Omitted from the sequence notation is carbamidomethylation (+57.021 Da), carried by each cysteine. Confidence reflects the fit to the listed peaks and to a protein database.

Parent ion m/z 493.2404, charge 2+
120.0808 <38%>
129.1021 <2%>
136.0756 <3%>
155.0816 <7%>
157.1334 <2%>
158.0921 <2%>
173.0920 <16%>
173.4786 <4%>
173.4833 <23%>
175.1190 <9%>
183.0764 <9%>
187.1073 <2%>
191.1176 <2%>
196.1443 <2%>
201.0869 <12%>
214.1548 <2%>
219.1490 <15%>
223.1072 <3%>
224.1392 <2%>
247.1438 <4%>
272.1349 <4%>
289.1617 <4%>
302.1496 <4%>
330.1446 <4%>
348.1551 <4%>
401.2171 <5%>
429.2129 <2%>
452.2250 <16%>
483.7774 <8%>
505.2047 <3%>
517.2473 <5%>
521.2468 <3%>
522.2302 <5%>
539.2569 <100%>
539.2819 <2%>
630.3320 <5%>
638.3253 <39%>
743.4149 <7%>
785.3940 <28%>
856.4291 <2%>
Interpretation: EAFVSYNR (0.99)
PTMs: none
Chemical formula: C44H64N12O14
Monoisotopic mass: 984.4665 Da
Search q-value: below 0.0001
Source protein: RRM domain-containing protein (CHLRE_07g330300v5, A0A2K3DJU4)
Observed mass: 984.466 Da
Residues the ladder does not order: none
Fragment matches:
175.1190,y1+
289.1617,y2+
452.2250,y3+
539.2569,y4+
638.3253,y5+
785.3940,y6+
856.4291,y7+
201.0869,b2+
348.1551,b3+
158.0921,y1-NH3+
272.1349,y2-NH3+
521.2468,y4-H2O+
522.2302,y4-NH3+
183.0764,b2-H2O+
330.1446,b3-H2O+
429.2129,b4-H2O+
173.0920,a2+
187.1073,internal VS
219.1490,internal FV-CO
247.1438,internal FV
120.0808,immonium F
136.0756,immonium Y

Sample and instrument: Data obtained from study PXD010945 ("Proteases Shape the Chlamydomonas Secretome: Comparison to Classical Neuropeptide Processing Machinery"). The origin of the sample is Chlamydomonas reinhardtii. Soluble secretome of mating Chlamydomonas reinhardtii gametes (plus and minus mixed) was analysed to find proteases and cleaved extracellular matrix proteins such as pherophorins. Proteins were fractionated by SDS-PAGE gel slices and identified by LC-MS/MS. Runs are replicate secretome preparations without a comparison between conditions. Conditions of this sample: material: soluble secretome of mating gametes; extract: SDS-PAGE gel slice, tryptic digest. Enzyme: trypsin. Fragment spectra were generated by HCD and measured on Orbitrap Fusion.